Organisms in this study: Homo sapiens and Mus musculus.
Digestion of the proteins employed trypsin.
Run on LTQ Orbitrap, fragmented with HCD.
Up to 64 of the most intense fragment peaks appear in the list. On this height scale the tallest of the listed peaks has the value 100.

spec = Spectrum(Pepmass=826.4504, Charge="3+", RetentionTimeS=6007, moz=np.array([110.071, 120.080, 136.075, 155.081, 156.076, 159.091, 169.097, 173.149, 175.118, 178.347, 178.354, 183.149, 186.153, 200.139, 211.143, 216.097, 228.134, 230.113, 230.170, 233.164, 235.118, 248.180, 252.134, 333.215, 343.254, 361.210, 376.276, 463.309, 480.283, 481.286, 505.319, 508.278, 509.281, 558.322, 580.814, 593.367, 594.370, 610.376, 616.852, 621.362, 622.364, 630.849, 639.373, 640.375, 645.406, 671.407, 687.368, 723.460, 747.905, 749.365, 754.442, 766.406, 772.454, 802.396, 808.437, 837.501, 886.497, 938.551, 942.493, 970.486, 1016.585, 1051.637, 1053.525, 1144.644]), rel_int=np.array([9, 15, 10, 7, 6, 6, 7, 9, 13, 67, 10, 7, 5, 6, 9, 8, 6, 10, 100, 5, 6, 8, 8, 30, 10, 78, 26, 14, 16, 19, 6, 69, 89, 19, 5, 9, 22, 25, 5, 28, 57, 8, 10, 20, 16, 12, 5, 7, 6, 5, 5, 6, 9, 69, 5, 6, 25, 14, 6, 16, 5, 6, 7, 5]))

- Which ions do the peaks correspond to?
  376.276 (y1), 463.309 (y2), 610.376 (y3), 723.460 (y4), 837.501 (y5), 938.551 (y6), 1051.637 (y7), 754.442 (y11^2), 687.368 (b4), 802.396 (b5), 970.486 (b7), 1053.525 (b8-H2O), 942.493 (a7), 120.080 (imm. F), 230.170 (cleaved tag)

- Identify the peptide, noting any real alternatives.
  [TMT6plex]-PC[Carbamidomethyl]SLDPATQNLITNIFSK[TMT6plex]
Confidence in the match: 99%

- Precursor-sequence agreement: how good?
  Error -4.3 ppm vs. calculated m/z 826.4540.

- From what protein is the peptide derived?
  Protein mono-ADP-ribosyltransferase PARP3 (Parp3, Q3ULW8, Mus musculus), residues 181 to 198.